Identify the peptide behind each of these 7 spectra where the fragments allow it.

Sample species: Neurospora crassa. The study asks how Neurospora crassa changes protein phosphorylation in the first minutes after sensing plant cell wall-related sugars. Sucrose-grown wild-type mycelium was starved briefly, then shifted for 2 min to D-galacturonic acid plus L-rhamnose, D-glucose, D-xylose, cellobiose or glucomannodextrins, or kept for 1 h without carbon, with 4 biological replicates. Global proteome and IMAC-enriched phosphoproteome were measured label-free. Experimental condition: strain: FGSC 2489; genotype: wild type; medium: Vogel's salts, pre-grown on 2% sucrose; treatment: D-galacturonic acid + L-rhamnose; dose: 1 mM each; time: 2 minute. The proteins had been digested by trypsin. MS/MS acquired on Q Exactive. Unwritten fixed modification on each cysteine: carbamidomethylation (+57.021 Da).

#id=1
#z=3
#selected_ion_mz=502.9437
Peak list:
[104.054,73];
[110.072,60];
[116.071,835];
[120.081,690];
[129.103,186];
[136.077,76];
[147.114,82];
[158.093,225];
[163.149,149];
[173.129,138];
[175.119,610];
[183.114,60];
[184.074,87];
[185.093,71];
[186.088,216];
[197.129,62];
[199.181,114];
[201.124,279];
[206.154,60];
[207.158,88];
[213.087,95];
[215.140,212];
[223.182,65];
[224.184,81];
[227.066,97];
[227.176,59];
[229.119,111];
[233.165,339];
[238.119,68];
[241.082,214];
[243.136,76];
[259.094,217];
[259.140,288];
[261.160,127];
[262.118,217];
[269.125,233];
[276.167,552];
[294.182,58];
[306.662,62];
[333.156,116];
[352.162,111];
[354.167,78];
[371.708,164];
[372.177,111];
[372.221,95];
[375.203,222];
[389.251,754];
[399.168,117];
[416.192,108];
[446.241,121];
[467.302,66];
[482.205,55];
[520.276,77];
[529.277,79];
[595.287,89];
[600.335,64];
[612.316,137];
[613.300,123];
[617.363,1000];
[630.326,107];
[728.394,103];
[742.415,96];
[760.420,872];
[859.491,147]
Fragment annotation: 175.119 [y1 +R] | 276.167 [y2 +T] | 389.251 [y3 +I] | 617.363 [y5 +DL] | 760.420 [y6 +E[Methyl]] | 859.491 [y7 +V] | 261.160 [b2 +LF] | 375.203 [b3 +N] | 446.241 [b4 +A] | 158.093 [y1-NH3] | 259.140 [y2-NH3] | 372.221 [y3-NH3] | 600.335 [y5-NH3] | 742.415 [y6-H2O] | 371.708 [y6-H2O++] | 529.277 [b5-H2O] | 630.326 [b6-H2O] | 233.165 [a2] | 173.129 [int. TV-CO] | 183.114 [int. TV-H2O] | 186.088 [int. NA] | 197.129 [int. IT-H2O] | 199.181 [int. LI-CO] | 201.124 [int. TV] | 215.140 [int. IT] | 227.176 [int. LI] | 229.119 [int. DL] | 241.082 [int. E[Methyl]D-H2O] | 243.136 [int. VE[Methyl]] | 259.094 [int. E[Methyl]D] | 262.118 [int. FN] | 333.156 [int. FNA] | 354.167 [int. E[Methyl]DL-H2O] | 372.177 [int. E[Methyl]DL] | 120.081 [F immonium]
Candidate peptides:
1. LFNATTVE[Methyl]DLITR, 90%
Matched intensity: 72%
Observed mass: 1505.809 Da

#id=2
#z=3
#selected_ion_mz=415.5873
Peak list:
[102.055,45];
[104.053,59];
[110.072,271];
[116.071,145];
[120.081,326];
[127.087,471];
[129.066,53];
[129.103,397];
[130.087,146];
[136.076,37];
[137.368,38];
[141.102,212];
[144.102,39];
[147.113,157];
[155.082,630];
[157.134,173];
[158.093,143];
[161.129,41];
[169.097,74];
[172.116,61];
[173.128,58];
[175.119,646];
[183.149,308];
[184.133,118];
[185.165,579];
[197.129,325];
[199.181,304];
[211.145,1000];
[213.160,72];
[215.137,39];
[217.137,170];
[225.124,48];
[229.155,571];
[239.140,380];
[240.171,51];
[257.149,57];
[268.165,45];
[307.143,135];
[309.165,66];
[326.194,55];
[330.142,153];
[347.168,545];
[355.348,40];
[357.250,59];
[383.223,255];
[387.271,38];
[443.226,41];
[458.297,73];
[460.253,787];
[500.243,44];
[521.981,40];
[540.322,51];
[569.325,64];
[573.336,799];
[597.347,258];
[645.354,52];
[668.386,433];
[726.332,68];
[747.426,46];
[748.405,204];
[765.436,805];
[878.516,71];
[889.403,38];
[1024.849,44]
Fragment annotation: -
Candidate peptides: no reliable match
Observed mass: 1243.740 Da

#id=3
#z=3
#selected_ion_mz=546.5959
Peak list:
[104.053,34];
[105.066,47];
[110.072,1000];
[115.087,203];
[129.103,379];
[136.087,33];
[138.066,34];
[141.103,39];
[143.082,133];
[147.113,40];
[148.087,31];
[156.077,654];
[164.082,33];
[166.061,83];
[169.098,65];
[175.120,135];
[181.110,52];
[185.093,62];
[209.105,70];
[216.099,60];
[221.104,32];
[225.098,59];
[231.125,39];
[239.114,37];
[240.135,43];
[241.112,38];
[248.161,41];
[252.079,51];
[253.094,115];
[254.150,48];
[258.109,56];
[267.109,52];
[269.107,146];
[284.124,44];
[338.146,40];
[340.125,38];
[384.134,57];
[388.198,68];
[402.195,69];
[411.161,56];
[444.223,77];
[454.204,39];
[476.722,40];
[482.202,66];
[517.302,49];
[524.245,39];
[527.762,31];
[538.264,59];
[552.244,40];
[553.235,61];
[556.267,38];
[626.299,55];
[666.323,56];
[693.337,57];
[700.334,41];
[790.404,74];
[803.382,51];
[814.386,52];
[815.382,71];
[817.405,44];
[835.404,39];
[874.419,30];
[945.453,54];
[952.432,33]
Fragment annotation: 156.077 [y1 +H] | 693.337 [y5] | 835.404 [y7 +AA] | 143.082 [b2 +AA] | 258.109 [b3 +D] | 482.202 [b5 +SH] | 553.235 [b6 +A] | 666.323 [b7 +L] | 803.382 [b8 +H] | 402.195 [b8++] | 874.419 [b9 +A] | 945.453 [b10 +A] | 138.066 [y1-H2O] | 538.264 [y4-H2O] | 817.405 [y7-H2O] | 115.087 [a2] | 454.204 [a5] | 181.110 [int. HA-CO] | 209.105 [int. HA] | 225.098 [int. SH] | 340.125 [int. DSH] | 411.161 [int. ADSH] | 110.072 [H immonium]
Candidate peptides:
1. AADSHALHAAHE[Methyl]EKH, 40%
2. AADSHALHAAHEE[Methyl]KH, 40%
3. AADSHALHAAHEEK[Methyl]H, 5%
Localization is not certain.
Observed mass: 1636.766 Da

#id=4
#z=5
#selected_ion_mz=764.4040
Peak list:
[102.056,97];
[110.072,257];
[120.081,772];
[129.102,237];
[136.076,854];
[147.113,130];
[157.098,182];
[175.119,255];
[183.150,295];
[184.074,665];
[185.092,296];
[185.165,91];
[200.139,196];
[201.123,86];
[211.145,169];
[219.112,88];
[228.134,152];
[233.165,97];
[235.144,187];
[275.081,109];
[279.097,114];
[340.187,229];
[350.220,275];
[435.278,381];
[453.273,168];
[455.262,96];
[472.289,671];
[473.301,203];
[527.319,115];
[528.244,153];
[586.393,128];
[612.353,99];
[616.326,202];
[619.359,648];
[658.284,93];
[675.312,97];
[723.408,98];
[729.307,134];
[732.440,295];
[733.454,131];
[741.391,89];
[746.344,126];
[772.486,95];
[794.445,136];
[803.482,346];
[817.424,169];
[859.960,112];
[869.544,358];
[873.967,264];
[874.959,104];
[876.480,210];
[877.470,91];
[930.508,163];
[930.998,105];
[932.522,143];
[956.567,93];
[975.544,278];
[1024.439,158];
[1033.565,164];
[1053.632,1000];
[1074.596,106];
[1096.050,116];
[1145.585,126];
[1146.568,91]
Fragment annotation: 175.119 [y1 +R] | 472.289 [y4 +PSI] | 619.359 [y5 +F] | 732.440 [y6 +I] | 803.482 [y7 +A] | 932.522 [y8 +E] | 1033.565 [y9 +T] | 350.220 [b3 +VLH] | 612.353 [b5 +YV] | 741.391 [b6 +E] | 817.424 [b14++] | 873.967 [b15++ +L] | 930.508 [b16++ +I] | 1096.050 [b19++ +NCG] | 1145.585 [b20++ +V] | 455.262 [y4-NH3] | 228.134 [y4-NH3++] | 185.165 [a2] | 129.102 [int. GV-CO] | 157.098 [int. GV] | 185.092 [int. PS] | 201.123 [int. IS] | 219.112 [int. FA] | 275.081 [int. NC] | 102.056 [E immonium] | 110.072 [H immonium] | 120.081 [F immonium] | 136.076 [Y immonium]
Candidate peptides:
1. VLHYVEKPESHISNLINCGVYLFATEAIFPSIR picked at isotope +1, 90%
Matched intensity: 50%
Observed mass: 3816.984 Da (M+1 peak)

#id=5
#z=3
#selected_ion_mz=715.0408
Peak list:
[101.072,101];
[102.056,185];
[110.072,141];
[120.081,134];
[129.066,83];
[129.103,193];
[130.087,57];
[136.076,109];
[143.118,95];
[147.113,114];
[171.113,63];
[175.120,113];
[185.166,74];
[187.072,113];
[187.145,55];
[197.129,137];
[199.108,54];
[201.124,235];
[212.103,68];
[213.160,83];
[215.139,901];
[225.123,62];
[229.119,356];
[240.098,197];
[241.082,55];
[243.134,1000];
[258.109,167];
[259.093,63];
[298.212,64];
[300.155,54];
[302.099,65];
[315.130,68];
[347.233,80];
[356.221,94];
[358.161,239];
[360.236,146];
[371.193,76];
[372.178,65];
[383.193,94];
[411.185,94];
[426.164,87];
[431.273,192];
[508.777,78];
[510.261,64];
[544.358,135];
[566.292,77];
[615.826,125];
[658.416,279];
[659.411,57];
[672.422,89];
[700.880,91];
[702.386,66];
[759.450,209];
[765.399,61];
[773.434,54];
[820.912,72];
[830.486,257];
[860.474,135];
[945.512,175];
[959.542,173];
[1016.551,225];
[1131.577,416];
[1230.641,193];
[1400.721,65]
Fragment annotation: 147.113 [y1 +K] | 360.236 [y3 +GR] | 431.273 [y4 +A] | 544.358 [y5 +L] | 672.422 [y6 +Q] | 759.450 [y7 +S] | 830.486 [y8 +A] | 945.512 [y9 +D] | 1016.551 [y10 +A] | 508.777 [y10++] | 1131.577 [y11 +D] | 566.292 [y11++] | 1230.641 [y12 +V] | 615.826 [y12++] | 700.880 [y14++ +GL] | 765.399 [y15++ +E] | 243.134 [b2 +LE] | 356.221 [b3 +L] | 129.103 [y1-H2O] | 130.087 [y1-NH3] | 820.912 [y16-NH3++] | 225.123 [b2-H2O] | 215.139 [a2] | 129.066 [int. AG] | 143.118 [int. GL-CO] | 171.113 [int. GL] | 185.166 [int. LV-CO] | 187.072 [int. EG] | 213.160 [int. LV] | 240.098 [int. EQ-H2O] | 258.109 [int. EQ] | 300.155 [int. EGL] | 302.099 [int. DAD] | 315.130 [int. QEG] | 371.193 [int. LEQ] | 372.178 [int. ELE] | 101.072 [Q immonium] | 102.056 [E immonium]
Candidate peptides:
1. LELEQEGLVDADASQLAGRK picked at isotope +1, 98%
Matched intensity: 68%
Observed mass: 2142.101 Da (M+1 peak)

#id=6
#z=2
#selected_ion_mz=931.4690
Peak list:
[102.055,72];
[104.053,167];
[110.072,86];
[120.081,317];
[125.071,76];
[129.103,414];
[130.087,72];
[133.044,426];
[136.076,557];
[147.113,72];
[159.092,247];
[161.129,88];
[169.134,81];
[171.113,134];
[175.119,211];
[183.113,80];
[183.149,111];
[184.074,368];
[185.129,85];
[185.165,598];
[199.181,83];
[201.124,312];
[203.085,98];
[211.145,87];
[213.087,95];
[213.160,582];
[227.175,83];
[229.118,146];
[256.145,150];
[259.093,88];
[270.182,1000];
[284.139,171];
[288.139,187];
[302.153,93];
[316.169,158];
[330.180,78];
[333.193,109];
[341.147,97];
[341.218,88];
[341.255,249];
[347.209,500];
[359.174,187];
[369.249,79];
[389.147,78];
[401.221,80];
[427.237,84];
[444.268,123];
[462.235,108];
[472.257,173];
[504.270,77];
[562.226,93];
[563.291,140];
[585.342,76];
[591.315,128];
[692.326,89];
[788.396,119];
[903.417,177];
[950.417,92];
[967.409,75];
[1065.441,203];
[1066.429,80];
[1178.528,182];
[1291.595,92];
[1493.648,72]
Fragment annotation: -
Candidate peptides: unknown
Observed mass: 1860.923 Da

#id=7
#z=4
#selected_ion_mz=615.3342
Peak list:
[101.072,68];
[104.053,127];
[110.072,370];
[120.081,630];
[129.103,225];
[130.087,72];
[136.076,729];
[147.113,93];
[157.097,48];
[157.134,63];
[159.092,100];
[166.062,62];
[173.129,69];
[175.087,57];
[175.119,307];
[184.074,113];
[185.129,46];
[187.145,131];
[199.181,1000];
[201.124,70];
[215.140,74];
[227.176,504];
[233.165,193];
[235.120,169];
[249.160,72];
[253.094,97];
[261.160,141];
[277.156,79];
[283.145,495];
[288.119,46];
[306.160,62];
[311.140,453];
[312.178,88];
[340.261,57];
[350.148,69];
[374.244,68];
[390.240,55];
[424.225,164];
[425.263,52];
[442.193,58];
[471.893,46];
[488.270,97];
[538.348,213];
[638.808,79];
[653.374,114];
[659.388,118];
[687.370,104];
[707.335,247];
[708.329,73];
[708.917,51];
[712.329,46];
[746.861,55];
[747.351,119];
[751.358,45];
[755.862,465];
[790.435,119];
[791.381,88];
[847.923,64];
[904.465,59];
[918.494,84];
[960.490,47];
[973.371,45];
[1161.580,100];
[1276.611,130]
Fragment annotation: 175.119 [y1 +R] | 312.178 [y2 +H] | 425.263 [y3 +L] | 538.348 [y4 +L] | 653.374 [y5 +D] | 790.435 [y6 +H] | 918.494 [y7 +Q] | 1161.580 [y9 +NE] | 1276.611 [y10 +D] | 638.808 [y10++] | 707.335 [y11++ +H] | 471.893 [y11+++] | 755.862 [y12++ +P] | 791.381 [y13++ +A] | 847.923 [y14++ +L] | 904.465 [y15++ +I] | 227.176 [b2 +II] | 390.240 [b3 +Y] | 960.490 [b16++] | 746.861 [y12-H2O++] | 747.351 [y12-NH3++] | 199.181 [a2] | 157.134 [int. LA-CO] | 185.129 [int. LA] | 233.165 [int. FI-CO] | 235.120 [int. PH] | 249.160 [int. IY-CO] | 253.094 [int. HD] | 261.160 [int. FI] | 277.156 [int. IY] | 283.145 [int. YF-CO] | 311.140 [int. YF] | 340.261 [int. IIL] | 350.148 [int. PHD] | 374.244 [int. FII] | 424.225 [int. IYF] | 101.072 [Q immonium] | 110.072 [H immonium] | 120.081 [F immonium] | 136.076 [Y immonium]
Candidate peptides:
1. IIYFIILAPHDNEQHDLLHR picked at isotope +1, 99%
Matched intensity: 80%
Observed mass: 2457.308 Da (M+1 peak)